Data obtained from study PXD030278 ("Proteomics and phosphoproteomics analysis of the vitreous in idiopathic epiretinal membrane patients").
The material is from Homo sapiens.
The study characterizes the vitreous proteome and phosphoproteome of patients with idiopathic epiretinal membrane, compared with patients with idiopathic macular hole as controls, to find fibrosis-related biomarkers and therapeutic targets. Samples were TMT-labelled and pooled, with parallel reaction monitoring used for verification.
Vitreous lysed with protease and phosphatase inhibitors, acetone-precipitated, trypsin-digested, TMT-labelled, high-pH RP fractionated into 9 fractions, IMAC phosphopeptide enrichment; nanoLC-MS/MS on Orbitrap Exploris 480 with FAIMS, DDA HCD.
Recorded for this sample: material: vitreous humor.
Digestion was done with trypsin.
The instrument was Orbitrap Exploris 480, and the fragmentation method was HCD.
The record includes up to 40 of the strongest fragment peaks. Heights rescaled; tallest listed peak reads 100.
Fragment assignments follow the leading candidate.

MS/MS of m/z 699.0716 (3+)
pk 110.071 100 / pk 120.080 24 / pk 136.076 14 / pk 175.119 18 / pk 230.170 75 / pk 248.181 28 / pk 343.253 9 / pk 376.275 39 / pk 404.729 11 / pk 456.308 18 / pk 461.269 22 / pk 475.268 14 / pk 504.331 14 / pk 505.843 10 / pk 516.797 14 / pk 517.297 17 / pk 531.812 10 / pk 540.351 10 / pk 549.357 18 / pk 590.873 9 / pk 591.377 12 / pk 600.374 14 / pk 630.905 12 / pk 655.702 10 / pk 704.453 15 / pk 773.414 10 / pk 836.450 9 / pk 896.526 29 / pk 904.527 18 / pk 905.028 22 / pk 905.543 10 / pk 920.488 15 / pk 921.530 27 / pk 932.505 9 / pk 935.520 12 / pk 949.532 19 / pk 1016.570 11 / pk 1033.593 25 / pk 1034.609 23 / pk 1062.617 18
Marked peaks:
y9	896.526
y10 +H	1033.593
y10++	517.297
b5	836.450
b6 +L	949.532
b6++	475.268
b7 +I	1062.617
b7++	531.812
y10-NH3	1016.570
b6-NH3	932.505
Imm-H	110.071
Imm-Y	136.076
intact tag	230.170
Best match: [TMT6plex]-RYEASLIHALRPAGAQL
Match confidence: more likely than not, 70%
Neutral mass: 2094.193 Da